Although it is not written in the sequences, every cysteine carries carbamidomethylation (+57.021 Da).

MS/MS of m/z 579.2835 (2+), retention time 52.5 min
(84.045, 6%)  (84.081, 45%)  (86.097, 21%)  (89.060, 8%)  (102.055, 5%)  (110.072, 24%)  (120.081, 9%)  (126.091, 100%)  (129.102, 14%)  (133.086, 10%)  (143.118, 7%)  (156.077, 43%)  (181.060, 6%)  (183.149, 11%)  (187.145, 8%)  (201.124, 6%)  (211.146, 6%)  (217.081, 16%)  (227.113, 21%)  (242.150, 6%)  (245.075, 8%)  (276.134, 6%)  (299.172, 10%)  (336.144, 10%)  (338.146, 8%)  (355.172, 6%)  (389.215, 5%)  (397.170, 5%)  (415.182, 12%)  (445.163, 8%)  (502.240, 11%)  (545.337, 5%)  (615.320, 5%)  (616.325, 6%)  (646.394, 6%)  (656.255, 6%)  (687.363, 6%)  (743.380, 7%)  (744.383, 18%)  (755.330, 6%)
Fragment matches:
* 156.077 = y1
* 227.113 = y2
* 355.172 = y3
* 502.240 = y4
* 615.320 = y5
* 743.380 = y7
* 245.075 = b2
* 415.182 = b3
* 338.146 = y3-NH3
* 397.170 = b3-H2O
* 217.081 = a2
* 242.150 = int(GAL)
* 299.172 = int(K[Acetyl]GA)
* 389.215 = int(LFQ)
* 84.045 = immonium E-H2O
* 86.097 = immonium L/I
* 102.055 = immonium E
* 110.072 = immonium H
* 120.081 = immonium F
* 126.091 = immonium K(ac)-NH3
* 143.118 = immonium K(ac)
ID: DEK[Acetyl]GALFQAH
Assignment confidence: confident, 99%
Molecular formula: C51H76N14O17 | Calculated mass: 1156.5513 Da | Explained intensity: 64% | Bonds covered: 7 of 9 | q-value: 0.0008 | Measured neutral mass: 1156.552 Da | Cleavage: one end was not made by the enzyme | Order not shown by the fragments: D1-E2, G4-A5

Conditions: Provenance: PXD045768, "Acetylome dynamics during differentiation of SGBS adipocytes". The sample was sourced from Homo sapiens. Recorded for this sample: strain: SGBS; material: differentiating adipocytes (cells); treatment: adipogenic differentiation; extract: acetyl-lysine immunoaffinity enriched peptides. Proteins were proteolysed with trypsin. Tandem mass spectra were obtained on Q Exactive HF.